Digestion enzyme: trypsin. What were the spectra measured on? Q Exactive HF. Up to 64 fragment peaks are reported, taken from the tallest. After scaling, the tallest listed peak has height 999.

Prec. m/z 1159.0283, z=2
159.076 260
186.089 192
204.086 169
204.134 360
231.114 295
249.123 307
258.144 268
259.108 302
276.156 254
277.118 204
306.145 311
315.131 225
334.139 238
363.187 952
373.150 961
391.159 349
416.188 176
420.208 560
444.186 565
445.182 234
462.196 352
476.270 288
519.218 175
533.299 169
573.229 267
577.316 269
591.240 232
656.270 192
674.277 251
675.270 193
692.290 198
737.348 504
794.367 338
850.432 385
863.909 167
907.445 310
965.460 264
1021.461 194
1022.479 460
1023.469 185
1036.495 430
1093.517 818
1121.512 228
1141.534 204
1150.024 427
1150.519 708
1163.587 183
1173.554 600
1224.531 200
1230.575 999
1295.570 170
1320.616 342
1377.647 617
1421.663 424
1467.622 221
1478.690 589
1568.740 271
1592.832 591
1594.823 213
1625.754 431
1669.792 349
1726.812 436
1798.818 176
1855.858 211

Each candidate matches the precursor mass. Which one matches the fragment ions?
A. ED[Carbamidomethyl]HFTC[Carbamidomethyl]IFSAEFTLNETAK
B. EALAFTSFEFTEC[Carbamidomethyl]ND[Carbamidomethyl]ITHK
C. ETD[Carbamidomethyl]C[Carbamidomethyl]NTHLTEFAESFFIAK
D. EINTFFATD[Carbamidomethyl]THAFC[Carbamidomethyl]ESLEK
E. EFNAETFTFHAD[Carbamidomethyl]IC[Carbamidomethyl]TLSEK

Select E (EFNAETFTFHAD[Carbamidomethyl]IC[Carbamidomethyl]TLSEK). b and y ions that find a matching peak: 0 for A, 0 for B, 0 for C, 3 for D and 24 for E.

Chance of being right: 85%
Fragment matches: y2 276.156; y3 363.187; y4 476.270; y5 577.316; y6 737.348; y7 850.432; y8 1022.479; y9 1093.517; y10 1230.575; y11 1377.647; y12 1478.690; y13 1625.754; y14 1726.812; y14++ 863.909; y15 1855.858; b2 277.118; b3 391.159; b4 462.196; b5 591.240; b6 692.290; b10 1224.531; b11 1295.570; b12 1467.622; b17++ 1021.461; y2-H2O 258.144; b2-H2O 259.108; b3-H2O 373.150; b4-H2O 444.186; b5-H2O 573.229; b6-H2O 674.277; b6-NH3 675.270; a2 249.123; parent-H2O++ 1150.024; parent-NH3++ 1150.519; internal NAE 315.131